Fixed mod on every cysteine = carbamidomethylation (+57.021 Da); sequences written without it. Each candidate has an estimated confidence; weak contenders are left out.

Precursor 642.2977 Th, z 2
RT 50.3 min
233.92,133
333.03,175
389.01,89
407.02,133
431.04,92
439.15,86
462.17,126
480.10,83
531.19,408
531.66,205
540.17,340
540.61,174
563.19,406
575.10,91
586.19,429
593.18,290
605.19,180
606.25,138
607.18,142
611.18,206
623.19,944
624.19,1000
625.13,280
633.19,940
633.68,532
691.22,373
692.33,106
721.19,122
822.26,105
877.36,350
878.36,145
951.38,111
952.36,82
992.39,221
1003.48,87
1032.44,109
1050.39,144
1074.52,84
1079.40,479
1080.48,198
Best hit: GFSDWQTEVSK, confident
Modifications: none
Formula: C57H82N14O20
Intensity explained: 52%
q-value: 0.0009
Observed mass: 1282.581 Da
Fragment annotation:
| m/z | ion |
|---|---|
| 233.92 | y2 |
| 333.03 | y3 |
| 389.01 | b4-H2O |
| 407.02 | b4 |
| 439.15 | y7++ |
| 462.17 | y4 |
| 540.17 | y9++ |
| 563.19 | y5 |
| 575.10 | b5-H2O |
| 593.18 | b5 |
| 633.19 | precursor-H2O++ |
| 691.22 | y6 |
| 692.33 | y6 M+1 |
| 721.19 | b6 |
| 822.26 | b7 |
| 877.36 | y7 |
| 878.36 | y7 M+1 |
| 951.38 | b8 |
| 952.36 | b8 M+1 |
| 992.39 | y8 |
| 1032.44 | b9-H2O |
| 1050.39 | b9 |
| 1079.40 | y9 |
| 1080.48 | y9 M+1 |

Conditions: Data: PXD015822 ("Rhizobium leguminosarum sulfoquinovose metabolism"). Species of origin: Rhizobium cf. leguminosarum. The sample: material: whole cell lysate; treatment: sulfoquinovose. Proteins were digested with trypsin. The fragmentation method was CID, and the measurements were made on LTQ Orbitrap Elite. Expect fragment mass errors of up to 0.5 m/z.